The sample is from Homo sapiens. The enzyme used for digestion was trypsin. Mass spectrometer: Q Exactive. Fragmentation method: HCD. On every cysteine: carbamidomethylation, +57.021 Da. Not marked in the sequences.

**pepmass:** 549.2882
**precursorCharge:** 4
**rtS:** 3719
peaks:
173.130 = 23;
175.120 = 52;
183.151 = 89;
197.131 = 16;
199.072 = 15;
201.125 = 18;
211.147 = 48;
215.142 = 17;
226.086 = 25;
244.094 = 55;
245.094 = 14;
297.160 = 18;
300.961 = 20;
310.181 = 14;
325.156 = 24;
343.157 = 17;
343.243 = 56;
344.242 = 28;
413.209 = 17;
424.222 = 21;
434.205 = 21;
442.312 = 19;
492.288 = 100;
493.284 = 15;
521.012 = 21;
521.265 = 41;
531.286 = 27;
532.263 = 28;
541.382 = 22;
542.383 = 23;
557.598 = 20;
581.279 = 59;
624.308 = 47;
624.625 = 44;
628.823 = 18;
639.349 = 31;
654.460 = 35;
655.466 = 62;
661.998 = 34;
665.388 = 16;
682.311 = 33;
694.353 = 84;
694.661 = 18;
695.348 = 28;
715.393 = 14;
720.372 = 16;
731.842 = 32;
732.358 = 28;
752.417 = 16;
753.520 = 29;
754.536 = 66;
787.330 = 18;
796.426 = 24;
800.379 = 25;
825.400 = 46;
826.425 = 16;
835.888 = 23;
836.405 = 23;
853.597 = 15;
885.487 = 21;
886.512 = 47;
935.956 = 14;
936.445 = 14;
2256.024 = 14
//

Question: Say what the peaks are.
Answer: y1 at 175.120, a2 at 183.151, b2 at 211.147, y7(2+) at 413.209, y4 at 434.205, b10-H2O(2+) at 493.284, y9(2+) at 532.263, y15(3+) at 557.598, y5 at 581.279, y17(3+) at 624.308, y18(3+) at 661.998, y12(2+) at 682.311, y6 at 694.353, y13(2+) at 731.842, y14(2+) at 800.379, y7 at 825.400, y15(2+) at 835.888, y17(2+) at 935.956

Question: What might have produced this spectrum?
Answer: LPITVAHVDGQTHMLFGSDR
Estimated probability: 0.99

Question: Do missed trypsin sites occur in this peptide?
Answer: None were missed.